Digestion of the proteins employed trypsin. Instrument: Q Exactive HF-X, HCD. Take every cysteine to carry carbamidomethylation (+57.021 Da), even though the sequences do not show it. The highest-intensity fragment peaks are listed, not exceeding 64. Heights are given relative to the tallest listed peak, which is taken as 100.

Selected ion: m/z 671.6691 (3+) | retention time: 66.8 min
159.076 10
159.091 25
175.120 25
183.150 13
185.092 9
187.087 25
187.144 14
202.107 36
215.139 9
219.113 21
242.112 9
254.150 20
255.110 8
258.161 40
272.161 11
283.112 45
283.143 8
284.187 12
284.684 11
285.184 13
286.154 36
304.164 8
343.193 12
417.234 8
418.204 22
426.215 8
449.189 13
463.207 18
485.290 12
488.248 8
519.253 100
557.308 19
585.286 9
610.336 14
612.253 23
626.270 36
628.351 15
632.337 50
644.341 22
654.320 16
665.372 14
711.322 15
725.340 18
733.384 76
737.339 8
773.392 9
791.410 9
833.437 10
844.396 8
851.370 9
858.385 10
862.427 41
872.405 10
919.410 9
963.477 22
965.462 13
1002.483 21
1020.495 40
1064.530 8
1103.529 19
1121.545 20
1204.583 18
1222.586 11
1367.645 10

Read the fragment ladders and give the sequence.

In neutral form, the 3+ precursor at m/z 671.6691 has a mass of 2011.985 Da.

Series: y; read from: C-terminus; start: water plus a proton (19.018):
y1 175.120: +156.102 = R
y2 304.164: +129.044 = E
y3 418.204: +114.040 = N
y4 519.253: +101.049 = T
y5 632.337: +113.084 = L/I
y6 733.384: +101.047 = T
y7 862.427: +129.043 = E
y8 963.477: +101.050 = T
y9 1020.495: +57.018 = G
y10 1121.545: +101.050 = T
y11 1222.586: +101.041 = T
Step from the final y ion to the whole peptide (MH+): 790.41 = unidentified residues

b-ion ladder, read starting at the N-terminus, from a single proton (1.007):
b2 286.154: +285.147 = perhaps E + R, or V + W (order unknown)
b? 557.308: +271.154 = unidentified residues
b? 628.351: +71.043 = A
b? 791.410: +163.059 = Y

Together the steps give <gap 285.147><gap 271.154>AYTTGTETLTNER, with each open stretch written as its mass. Each L may be isoleucine.

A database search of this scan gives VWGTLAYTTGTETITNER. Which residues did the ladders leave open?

285.147 Da is VW, whose residues add up to 285.148.
271.154 Da is GTL, whose residues add up to 271.153.
Peptide mass: 2011.985 Da (calculated).

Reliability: confident
Annotation: 159.076 = internal-GT, 159.091 = immonium W, 175.120 = y1, 187.144 = internal-TL-CO, 215.139 = internal-TL, 254.150 = internal-GTL-H2O, 258.161 = a2, 272.161 = internal-GTL, 286.154 = b2, 304.164 = y2, 418.204 = y3, 426.215 = b4-H2O, 519.253 = y4, 557.308 = b5, 610.336 = b6-H2O, 628.351 = b6, 632.337 = y5, 733.384 = y6, 773.392 = b7-H2O, 791.410 = b7, 862.427 = y7, 963.477 = y8, 1002.483 = y9-H2O, 1020.495 = y9, 1103.529 = y10-H2O, 1121.545 = y10, 1204.583 = y11-H2O, 1222.586 = y11, 1367.645 = y12-H2O